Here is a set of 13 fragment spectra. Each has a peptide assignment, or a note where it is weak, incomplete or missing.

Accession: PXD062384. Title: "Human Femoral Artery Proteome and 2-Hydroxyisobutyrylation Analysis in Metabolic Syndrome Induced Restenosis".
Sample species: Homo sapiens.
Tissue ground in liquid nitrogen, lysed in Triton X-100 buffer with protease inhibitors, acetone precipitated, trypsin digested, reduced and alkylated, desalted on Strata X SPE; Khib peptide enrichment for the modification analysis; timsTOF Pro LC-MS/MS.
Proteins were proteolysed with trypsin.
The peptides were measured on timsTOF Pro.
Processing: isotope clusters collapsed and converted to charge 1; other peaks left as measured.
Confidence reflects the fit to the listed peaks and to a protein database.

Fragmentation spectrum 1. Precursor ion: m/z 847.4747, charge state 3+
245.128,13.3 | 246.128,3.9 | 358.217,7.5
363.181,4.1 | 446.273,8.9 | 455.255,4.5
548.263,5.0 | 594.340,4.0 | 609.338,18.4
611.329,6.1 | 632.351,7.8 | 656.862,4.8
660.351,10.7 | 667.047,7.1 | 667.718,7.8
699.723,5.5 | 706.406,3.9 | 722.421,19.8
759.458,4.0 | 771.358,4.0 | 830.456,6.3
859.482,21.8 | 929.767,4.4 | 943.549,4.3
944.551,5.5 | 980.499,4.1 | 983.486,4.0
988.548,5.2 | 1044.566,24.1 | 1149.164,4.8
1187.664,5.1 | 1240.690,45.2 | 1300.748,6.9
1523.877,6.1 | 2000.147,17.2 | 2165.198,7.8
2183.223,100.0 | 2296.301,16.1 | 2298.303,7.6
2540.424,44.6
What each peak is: y(4) (446.273) | y(5) (609.338) | y(6) (722.421) | y(7) (859.482) | y(9) (1044.566) | y(11) (1240.690) | y(14) (1523.877) | y(20) (2183.223) | y(21) (2296.301) | b(2) (245.128) | b(3) (358.217) | b(11) (1187.664) | b(11)(2+) (594.340) | b(12) (1300.748) | y(20)-H2O (2165.198) | precursor (2540.424) | internal-PQH (363.181) | internal-PVGQHI (632.351) | internal-PSPQHI (660.351)
Top candidate: [+26.0157]-FALPSPQHILGLPVGQHIYLSAR
Confidence: low

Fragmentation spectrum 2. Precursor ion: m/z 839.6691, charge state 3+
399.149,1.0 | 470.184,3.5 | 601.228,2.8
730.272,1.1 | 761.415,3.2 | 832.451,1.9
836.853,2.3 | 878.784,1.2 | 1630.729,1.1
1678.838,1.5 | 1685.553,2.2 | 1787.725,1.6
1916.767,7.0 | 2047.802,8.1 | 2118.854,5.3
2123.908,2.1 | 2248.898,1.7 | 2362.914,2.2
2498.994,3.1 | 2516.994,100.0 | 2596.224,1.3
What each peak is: y(6) (761.415) | y(7) (832.451) | y(15)(2+) (836.853) | y(16) (1787.725) | y(17) (1916.767) | y(18) (2047.802) | y(19) (2118.854) | y(21) (2362.914) | b(4) (399.149) | b(5) (470.184) | b(6) (601.228) | b(7) (730.272) | b(16) (1685.553) | precursor (2516.994)
Top candidate: GPDEAMEDGEEGSDDEAEWVVTK and a sodium ion in place of a proton (+21.982 Da), position not fixed by the fragments
Confidence: low

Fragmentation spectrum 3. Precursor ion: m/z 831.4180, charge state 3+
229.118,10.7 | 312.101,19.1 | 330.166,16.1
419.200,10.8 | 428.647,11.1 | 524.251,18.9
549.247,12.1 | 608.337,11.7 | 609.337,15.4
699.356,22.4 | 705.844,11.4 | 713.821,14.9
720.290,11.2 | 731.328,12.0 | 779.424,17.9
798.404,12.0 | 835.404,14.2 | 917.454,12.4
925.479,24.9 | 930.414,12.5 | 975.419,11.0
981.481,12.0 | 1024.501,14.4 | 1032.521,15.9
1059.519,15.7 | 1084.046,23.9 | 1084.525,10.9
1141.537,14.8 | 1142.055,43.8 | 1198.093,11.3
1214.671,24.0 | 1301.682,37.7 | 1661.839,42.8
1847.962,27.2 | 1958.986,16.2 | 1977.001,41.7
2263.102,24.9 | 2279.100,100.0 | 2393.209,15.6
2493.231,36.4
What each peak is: y(10) (1214.671) | y(11) (1301.682) | y(14) (1661.839) | y(16) (1847.962) | y(17) (1977.001) | y(18)(2+) (1032.521) | y(21) (2393.209) | y(21)(3+) (798.404) | y(17)-H2O (1958.986) | y(20)-NH3 (2263.102) | internal-LDT (330.166) | internal-SVTM (419.200)
Top candidate: VLDTSESVTMQSPTDILLFHMK
Confidence: fairly high
PTMs: none; Specificity: one end was not made by the enzyme; Order not shown by the fragments: L2-T4, S7-V8, T9-Q11, P13-K22

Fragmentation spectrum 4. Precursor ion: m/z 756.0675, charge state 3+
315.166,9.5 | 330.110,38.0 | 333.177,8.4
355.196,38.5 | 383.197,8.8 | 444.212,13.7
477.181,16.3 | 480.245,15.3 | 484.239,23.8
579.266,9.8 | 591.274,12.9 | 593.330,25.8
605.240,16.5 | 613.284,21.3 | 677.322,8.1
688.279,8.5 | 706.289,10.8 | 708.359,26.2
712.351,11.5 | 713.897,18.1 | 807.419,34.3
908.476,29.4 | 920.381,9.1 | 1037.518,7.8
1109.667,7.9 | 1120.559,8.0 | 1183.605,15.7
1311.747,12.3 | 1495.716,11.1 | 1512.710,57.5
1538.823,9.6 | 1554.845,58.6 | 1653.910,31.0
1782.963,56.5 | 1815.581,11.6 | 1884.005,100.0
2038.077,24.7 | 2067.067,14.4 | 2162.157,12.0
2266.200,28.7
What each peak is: y(9) (1109.667) | y(12)(2+) (713.897) | y(13) (1554.845) | y(14) (1653.910) | y(15) (1782.963) | y(16) (1884.005) | y(18) (2038.077) | b(4) (383.197) | b(5) (484.239) | b(6) (613.284) | b(7) (712.351) | a(4) (355.196) | precursor (2266.200) | internal-VQS (315.166) | internal-EVQS (444.212)
Top candidate: DLT[-18.0106]ATEVQSETALLTWRPPR
Confidence: very low
Not ruled out: D[-18.0106]LTATEVQSETALLTWRPPR, very low; DLTAT[-18.0106]EVQSETALLTWRPPR, very low
The fragments leave the site open.

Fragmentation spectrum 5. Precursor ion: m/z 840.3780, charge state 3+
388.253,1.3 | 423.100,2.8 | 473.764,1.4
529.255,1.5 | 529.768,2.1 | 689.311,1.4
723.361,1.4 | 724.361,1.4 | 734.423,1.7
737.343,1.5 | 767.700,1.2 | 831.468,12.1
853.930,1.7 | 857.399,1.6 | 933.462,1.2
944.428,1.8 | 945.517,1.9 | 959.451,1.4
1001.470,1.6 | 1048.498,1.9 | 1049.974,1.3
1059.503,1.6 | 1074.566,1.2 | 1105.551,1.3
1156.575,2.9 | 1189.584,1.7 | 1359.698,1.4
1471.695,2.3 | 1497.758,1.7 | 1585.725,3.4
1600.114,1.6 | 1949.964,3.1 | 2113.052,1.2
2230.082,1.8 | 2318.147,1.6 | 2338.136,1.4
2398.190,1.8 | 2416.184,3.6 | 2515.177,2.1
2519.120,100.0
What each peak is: y(8) (1001.470) | y(15)(2+) (853.930) | y(17) (1949.964) | y(19)(3+) (723.361) | b(3) (423.100) | precursor (2519.120)
Top candidate: C[+119.0041]EAFGWHAIIVDGHSVEELC[+57.0215]K
Confidence: low

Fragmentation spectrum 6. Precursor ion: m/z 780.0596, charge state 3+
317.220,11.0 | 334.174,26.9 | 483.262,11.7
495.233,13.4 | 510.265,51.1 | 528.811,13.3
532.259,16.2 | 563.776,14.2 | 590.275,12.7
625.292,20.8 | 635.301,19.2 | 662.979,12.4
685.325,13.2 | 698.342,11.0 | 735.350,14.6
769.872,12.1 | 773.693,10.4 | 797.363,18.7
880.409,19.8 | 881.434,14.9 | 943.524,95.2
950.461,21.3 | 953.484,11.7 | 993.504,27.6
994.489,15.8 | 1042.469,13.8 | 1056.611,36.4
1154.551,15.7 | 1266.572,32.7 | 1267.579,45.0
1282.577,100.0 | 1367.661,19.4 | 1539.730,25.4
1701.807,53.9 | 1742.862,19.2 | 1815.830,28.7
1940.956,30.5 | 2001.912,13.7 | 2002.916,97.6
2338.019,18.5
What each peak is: y(3) (317.220) | y(9) (943.524) | y(10) (1056.611) | y(10)(2+) (528.811) | b(8) (880.409) | b(9) (993.504) | b(11) (1282.577) | b(12)(2+) (698.342)
Top candidate: N[+0.9840]GLLTEHNIC[+57.0215]EIN[+0.9840]GQNVIGLK
Confidence: low
Not ruled out: N[+0.9840]GLLTEHNIC[+57.0215]EINGQN[+0.9840]VIGLK, very low; NGLLTEHN[+0.9840]IC[+57.0215]EIN[+0.9840]GQNVIGLK, very low
The fragments leave the site open.

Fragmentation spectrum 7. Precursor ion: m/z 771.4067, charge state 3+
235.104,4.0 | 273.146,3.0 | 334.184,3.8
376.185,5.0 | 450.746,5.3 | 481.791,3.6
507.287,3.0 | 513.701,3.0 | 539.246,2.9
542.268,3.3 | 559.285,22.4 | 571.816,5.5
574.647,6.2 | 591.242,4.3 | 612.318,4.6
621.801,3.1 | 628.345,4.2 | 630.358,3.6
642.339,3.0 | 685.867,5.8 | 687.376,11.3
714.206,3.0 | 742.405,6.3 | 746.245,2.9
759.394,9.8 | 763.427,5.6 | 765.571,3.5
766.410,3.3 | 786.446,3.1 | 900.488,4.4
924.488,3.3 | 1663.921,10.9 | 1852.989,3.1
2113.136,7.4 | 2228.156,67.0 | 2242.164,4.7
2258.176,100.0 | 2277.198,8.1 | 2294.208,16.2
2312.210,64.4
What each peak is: y(5) (559.285) | y(6) (687.376) | y(7) (786.446) | y(8) (900.488) | y(8)(2+) (450.746) | y(9)(2+) (507.287) | y(10)(2+) (571.816) | y(12)(2+) (685.867) | y(13)(2+) (742.405) | b(3) (376.185) | b(4) (539.246) | a(2) (235.104)
Top candidate: DFLYK[+162.0528]IIDELNVKPEGTR
Confidence: fairly high
PTMs: a hexose on K5; Order not shown by the fragments: D1-L3, I7-D8, P14-R18

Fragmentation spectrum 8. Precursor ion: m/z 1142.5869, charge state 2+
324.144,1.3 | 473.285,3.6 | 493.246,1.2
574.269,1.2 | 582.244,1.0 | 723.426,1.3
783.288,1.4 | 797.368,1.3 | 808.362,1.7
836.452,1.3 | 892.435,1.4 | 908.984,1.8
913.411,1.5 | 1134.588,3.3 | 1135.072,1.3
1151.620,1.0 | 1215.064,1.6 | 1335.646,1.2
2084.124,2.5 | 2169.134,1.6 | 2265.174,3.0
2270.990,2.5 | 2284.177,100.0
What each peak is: y(4) (473.285) | y(6) (723.426) | precursor (2284.177)
Top candidate: NSPIGLYSTSNIQDALHGQLR
Confidence: low

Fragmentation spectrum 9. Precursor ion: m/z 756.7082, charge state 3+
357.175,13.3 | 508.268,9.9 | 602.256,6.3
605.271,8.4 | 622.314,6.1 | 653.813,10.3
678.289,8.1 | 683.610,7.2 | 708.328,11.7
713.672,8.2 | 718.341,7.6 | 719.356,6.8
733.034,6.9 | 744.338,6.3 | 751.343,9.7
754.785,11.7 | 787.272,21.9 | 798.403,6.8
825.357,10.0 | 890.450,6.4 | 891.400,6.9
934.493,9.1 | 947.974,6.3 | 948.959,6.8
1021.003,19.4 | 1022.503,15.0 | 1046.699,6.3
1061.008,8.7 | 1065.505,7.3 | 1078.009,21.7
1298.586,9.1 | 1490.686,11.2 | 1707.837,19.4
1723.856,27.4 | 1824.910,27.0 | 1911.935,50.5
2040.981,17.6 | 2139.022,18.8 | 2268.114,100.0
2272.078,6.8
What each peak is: y(8) (934.493) | y(13)(2+) (798.403) | y(14) (1723.856) | y(15) (1824.910) | y(16) (1911.935) | y(17) (2040.981) | y(17)(2+) (1021.003) | y(18)(2+) (1078.009) | b(3) (357.175) | y(16)-NH3(2+) (947.974) | b(10)-H2O(2+) (602.256) | precursor (2268.114)
Top candidate: INESTQN[-17.0265]WHQLENIGNFIK
Confidence: very low
Not ruled out: INESTQNWHQ[-17.0265]LENIGNFIK, very low
The fragments leave the site open.

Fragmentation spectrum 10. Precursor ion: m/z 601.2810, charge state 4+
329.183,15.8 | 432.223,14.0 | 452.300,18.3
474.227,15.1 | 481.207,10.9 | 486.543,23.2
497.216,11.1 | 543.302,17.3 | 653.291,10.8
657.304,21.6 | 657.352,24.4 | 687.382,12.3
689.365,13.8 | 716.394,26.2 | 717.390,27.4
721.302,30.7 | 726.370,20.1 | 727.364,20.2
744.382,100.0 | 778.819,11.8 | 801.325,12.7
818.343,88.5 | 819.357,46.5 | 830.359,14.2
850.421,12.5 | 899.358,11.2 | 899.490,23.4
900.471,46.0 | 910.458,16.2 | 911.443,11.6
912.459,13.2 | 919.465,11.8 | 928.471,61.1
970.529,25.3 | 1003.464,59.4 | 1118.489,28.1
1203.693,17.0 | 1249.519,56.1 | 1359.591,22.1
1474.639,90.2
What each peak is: y(4) (432.223) | y(6) (721.302) | y(7) (818.343) | y(9) (1003.464) | y(10) (1118.489) | y(11) (1249.519) | y(13) (1474.639) | b(4) (543.302) | b(5) (657.352) | b(5)(2+) (329.183) | b(6) (744.382) | b(8) (928.471) | y(7)-NH3 (801.325) | y(12)-H2O (1359.591) | b(6)-H2O (726.370) | b(6)-NH3 (727.364) | b(8)-H2O (910.458) | b(8)-NH3 (911.443) | a(8) (900.471) | internal-PQMN[+0.9840]GK (657.304)
Top candidate: IRLC[+57.0215]NSPSPQMN[+0.9840]GKPC[+57.0215]EGEAR
Confidence: high
PTMs: carbamidomethylation on C4, deamidation on N12 and carbamidomethylation on C16; Order not shown by the fragments: I1-C4, P7-S8, P9-Q10, G13-K14, C16-E17, G18-R21

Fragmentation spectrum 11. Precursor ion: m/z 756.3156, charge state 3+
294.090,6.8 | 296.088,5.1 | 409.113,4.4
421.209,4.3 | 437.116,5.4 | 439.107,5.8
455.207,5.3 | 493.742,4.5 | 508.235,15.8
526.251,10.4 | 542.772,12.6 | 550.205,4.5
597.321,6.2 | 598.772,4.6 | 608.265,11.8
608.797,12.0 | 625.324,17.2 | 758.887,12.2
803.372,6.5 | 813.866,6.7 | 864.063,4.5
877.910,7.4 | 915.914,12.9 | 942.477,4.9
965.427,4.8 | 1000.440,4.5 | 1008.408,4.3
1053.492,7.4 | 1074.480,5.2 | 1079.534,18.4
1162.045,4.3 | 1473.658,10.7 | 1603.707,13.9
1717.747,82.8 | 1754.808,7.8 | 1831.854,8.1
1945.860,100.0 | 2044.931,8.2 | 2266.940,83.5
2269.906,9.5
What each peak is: y(9)(2+) (542.772) | y(12) (1473.658) | y(14) (1717.747) | y(15)(2+) (915.914) | y(16) (1945.860) | y(17) (2044.931) | b(3) (437.116) | b(4) (550.205) | a(2) (294.090) | precursor (2266.940)
Top candidate: C[+119.0041]VDIDEC[+57.0215]TQVQHLC[+57.0215]SQGR
Confidence: low

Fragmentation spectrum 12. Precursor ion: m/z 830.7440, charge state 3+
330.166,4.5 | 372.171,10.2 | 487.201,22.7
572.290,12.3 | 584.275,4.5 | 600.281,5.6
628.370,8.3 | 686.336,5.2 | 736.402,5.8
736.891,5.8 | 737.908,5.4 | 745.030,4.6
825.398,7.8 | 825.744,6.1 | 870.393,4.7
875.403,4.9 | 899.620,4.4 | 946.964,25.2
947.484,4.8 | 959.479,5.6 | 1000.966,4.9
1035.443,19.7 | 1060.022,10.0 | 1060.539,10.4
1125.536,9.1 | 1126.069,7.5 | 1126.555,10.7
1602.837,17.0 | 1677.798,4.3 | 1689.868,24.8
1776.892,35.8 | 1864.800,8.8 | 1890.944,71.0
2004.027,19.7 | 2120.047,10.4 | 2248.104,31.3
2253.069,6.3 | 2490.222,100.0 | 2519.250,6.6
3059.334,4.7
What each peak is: y(12)(2+) (628.370) | y(14)(2+) (736.402) | y(15) (1602.837) | y(16) (1689.868) | y(17) (1776.892) | y(18) (1890.944) | y(19) (2004.027) | y(20)(2+) (1060.022) | y(21) (2248.104) | b(3) (372.171) | b(4) (487.201) | b(5) (600.281) | b(8)-H2O (870.393) | precursor (2490.222)
Top candidate: LEEDINSSMTN[+0.9840]STAASRPPVTLR
Confidence: low

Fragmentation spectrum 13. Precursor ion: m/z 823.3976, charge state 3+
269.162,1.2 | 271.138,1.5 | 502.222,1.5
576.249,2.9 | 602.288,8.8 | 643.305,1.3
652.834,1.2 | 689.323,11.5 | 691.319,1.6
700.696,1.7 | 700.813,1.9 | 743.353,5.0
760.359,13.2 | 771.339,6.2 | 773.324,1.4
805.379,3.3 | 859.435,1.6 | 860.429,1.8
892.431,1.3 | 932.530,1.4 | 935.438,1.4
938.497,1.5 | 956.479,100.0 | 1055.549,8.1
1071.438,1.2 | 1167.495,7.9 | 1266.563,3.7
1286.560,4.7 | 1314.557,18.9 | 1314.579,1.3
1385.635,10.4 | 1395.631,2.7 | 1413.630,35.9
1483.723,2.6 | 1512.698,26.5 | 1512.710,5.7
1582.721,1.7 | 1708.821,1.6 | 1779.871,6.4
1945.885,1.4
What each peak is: y(6) (602.288) | y(7) (689.323) | y(8) (760.359) | y(9) (859.435) | y(10) (956.479) | y(11) (1055.549) | b(10) (1167.495) | b(11) (1314.557) | b(12) (1413.630) | b(13) (1512.698) | b(14)(2+) (805.379) | b(15) (1708.821) | b(16) (1779.871) | b(12)-H2O (1395.631) | a(11) (1286.560) | a(12) (1385.635) | internal-PDSPFV (643.305)
Top candidate: FN[+0.9840]EEHIPDSPFVVPVASPSGDAR
Confidence: fairly high
PTMs: deamidation on N2; Order not shown by the fragments: F1-P10, P18-R23